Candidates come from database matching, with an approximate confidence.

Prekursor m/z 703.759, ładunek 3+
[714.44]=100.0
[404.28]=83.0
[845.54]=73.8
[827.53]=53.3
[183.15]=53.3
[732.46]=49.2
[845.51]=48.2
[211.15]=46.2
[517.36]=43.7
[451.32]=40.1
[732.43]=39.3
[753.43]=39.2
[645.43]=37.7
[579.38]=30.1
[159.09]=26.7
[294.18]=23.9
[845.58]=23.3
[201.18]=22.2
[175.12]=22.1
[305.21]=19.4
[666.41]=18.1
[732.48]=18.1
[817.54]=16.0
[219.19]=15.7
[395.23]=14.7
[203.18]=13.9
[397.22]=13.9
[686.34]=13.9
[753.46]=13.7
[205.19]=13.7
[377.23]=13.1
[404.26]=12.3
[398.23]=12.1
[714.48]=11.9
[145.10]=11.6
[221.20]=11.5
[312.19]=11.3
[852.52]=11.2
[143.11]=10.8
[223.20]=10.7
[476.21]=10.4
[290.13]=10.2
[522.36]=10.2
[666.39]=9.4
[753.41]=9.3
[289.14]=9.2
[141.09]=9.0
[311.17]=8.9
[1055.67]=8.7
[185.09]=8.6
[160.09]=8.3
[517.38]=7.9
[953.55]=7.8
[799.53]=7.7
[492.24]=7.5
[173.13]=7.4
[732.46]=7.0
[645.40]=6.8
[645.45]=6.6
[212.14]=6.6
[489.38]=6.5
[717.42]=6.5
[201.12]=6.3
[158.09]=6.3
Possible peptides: {"[+304.2054]-VIQSIPITTVSSGAK[+304.2054]": "high"}
Mods: an iTRAQ 8-plex tag on the N-terminus and an iTRAQ 8-plex tag on K15
Elemental formula: C80[13C]14H165N23[15N]2O28
Monoisotopic mass: 2108.2666 Da
Bond coverage: 13 of 14
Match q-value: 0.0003
Measured neutral mass: 2108.255 Da
Order not shown by the fragments: P6-I7
Ion assignments:
| m/z | ion |
|---|---|
| 173.13 | int. SI-CO |
| 183.15 | int. IP-CO |
| 201.12 | int. SI |
| 211.15 | int. IP |
| 294.18 | int. PIT-H2O |
| 312.19 | int. PIT |
| 377.23 | y5++ |
| 404.28 | b1 |
| 451.32 | y1 |
| 489.38 | a2 |
| 517.36 | b2 |
| 522.36 | y2 |
| 579.38 | y3 |
| 645.43 | b3 |
| 666.41 | y4 |
| 714.44 | b4-H2O |
| 732.46 | b4 |
| 753.43 | y5 |
| 827.53 | b5-H2O |
| 845.54 | b5 |
| 852.52 | y6 |
| 953.55 | y7 |
| 1055.67 | b7 |

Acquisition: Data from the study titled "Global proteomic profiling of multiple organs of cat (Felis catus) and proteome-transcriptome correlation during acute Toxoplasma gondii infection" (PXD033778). The sample material stems from Felis catus. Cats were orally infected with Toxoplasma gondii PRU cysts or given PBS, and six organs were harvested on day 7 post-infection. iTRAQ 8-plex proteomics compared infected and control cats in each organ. Recorded for this sample: time: 7 days post-infection. The enzyme used for digestion was trypsin. Measurements were performed with TripleTOF 5600 as the instrument.